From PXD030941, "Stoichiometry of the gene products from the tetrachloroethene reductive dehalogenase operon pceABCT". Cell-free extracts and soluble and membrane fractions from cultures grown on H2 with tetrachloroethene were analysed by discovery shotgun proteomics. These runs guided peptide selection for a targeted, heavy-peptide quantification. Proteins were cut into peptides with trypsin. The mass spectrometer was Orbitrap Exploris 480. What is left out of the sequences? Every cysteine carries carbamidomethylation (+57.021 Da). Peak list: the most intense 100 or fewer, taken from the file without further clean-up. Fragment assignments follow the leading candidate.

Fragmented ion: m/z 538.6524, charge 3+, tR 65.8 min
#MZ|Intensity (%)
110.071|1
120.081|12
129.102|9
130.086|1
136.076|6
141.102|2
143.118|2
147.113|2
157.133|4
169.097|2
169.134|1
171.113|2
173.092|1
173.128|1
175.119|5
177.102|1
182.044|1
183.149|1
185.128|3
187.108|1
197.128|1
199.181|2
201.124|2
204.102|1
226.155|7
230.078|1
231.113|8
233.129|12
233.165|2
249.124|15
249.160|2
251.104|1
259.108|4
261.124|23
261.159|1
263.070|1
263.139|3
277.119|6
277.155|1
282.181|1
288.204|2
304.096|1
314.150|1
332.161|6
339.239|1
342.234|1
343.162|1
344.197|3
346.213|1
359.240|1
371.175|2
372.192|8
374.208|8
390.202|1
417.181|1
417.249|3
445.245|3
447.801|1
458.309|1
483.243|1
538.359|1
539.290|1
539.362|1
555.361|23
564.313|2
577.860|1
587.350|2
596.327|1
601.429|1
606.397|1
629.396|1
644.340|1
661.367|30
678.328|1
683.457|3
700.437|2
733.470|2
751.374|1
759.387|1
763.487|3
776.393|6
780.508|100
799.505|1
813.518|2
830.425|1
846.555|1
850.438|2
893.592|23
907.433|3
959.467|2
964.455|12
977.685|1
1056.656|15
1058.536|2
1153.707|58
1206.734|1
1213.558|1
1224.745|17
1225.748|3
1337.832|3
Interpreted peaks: 175.12 [y1 +R], 288.20 [y2 +I], 359.24 [y3 +A], 458.31 [y4 +V], 555.36 [y5 +P], 683.46 [y6 +K], 342.23 [y6++], 780.51 [y7 +P], 893.59 [y8 +L], 1056.66 [y9 +Y], 1153.71 [y10 +P], 1224.75 [y11 +A], 1337.83 [y12 +L], 277.12 [b2 +EF], 390.20 [b3 +L], 763.49 [y7-NH3], 259.11 [b2-H2O], 372.19 [b3-H2O], 249.12 [a2], 141.10 [internal AP-CO], 157.13 [internal LA-CO], 169.10 [internal AP], 169.13 [internal PV-CO], 185.13 [internal LA], 197.13 [internal PV], 226.16 [internal PK], 233.13 [internal PY-CO], 233.17 [internal FL-CO], 249.16 [internal YL-CO], 261.12 [internal PY], 261.16 [internal FL], 277.16 [internal YL], 282.18 [internal LAP], 332.16 [internal APY], 339.24 [internal LPK], 374.21 [internal PYL], 445.25 [internal LAPY], 606.40 [internal PKPVAI], 120.08 [imm. F], 136.08 [imm. Y], 1225.75 [y11 13C]
Suggested sequence: EFLAPYLPKPVAIR, 0.99
Mods: none | Calculated mass: 1612.9341 Da | Mass error: +0.8 ppm | Bonds covered: 12 of 13 | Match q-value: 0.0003 | Measured neutral mass: 1612.935 Da | Order not fixed by the main ion series: E1-F2
Likely also present: LGMDPFELR (2+), giving 171.11 [b2], 417.18 [b4], 417.25 [y3], 564.31 [y4], 661.37 [y5], 776.39 [y6], 907.43 [y7], 964.46 [y8]